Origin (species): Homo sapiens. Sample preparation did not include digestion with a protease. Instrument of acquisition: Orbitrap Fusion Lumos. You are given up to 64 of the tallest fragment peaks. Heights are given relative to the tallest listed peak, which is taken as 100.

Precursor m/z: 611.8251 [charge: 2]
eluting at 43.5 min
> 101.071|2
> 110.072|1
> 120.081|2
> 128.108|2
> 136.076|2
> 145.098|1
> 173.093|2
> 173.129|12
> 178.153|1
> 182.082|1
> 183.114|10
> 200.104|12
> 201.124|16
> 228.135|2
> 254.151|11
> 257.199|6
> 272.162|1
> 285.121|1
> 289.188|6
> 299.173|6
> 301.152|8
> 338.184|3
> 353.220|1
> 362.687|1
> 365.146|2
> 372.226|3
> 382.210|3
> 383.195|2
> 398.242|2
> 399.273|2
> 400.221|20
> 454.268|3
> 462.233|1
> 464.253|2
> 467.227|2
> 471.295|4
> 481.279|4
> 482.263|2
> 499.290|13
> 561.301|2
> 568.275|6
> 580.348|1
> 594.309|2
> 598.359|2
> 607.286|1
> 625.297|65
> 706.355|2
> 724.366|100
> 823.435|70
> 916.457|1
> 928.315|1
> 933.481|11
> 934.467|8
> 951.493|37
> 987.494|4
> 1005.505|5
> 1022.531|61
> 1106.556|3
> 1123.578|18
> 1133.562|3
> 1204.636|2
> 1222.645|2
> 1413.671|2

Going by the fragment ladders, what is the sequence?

Precursor neutral mass is 1221.636 Da (m/z 611.8251, charge state 2+).

y ladder, starting at 19.018 for water plus a proton, read from the C-terminus:
y1 182.082: +163.064 = Y
y2 338.184: +156.102 = R
y3 467.227: +129.043 = E
y4 568.275: +101.048 = T
y5 625.297: +57.022 = G
y6 724.366: +99.069 = V
y7 823.435: +99.069 = V
y8 951.493: +128.058 = Q
y9 1022.531: +71.038 = A
y10 1123.578: +101.047 = T
Step from the final y ion to the whole peptide (MH+): 99.06 = V

Here is the b series, read from the N-terminus and starting from a proton (1.007):
b2 201.124: +200.117 = a gap that could be L/I + S, or T + V
b3 272.162: +71.038 = A
b4 400.221: +128.059 = Q
b5 499.290: +99.069 = V
b6 598.359: +99.069 = V

The matched peptide is VTAQVVGTERY, calculated mass 1221.635 Da.

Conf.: very high, 99%
Fragment assignments:
immonium Q: 101.07
immonium Y: 136.08
internal-TA-CO: 145.10
internal-TA: 173.09
a2: 173.13
y1: 182.08
b2-H2O: 183.11
internal-AQ: 200.10
b2: 201.12
internal-QV: 228.14
b3-H2O: 254.15
b3: 272.16
internal-AQV: 299.17
internal-TAQ: 301.15
y2: 338.18
y6++: 362.69
a4: 372.23
b4-H2O: 382.21
b4-NH3: 383.20
internal-AQVV: 398.24
b4: 400.22
y3: 467.23
a5: 471.30
b5-H2O: 481.28
b5-NH3: 482.26
b5: 499.29
y4: 568.28
b6-H2O: 580.35
b6: 598.36
y5-H2O: 607.29
y5: 625.30
y6-H2O: 706.36
y6: 724.37
y7: 823.44
y8-H2O: 933.48
y8-NH3: 934.47
y8: 951.49
y9-NH3: 1005.51
y9: 1022.53
y10-NH3: 1106.56
y10: 1123.58
prec: 1222.65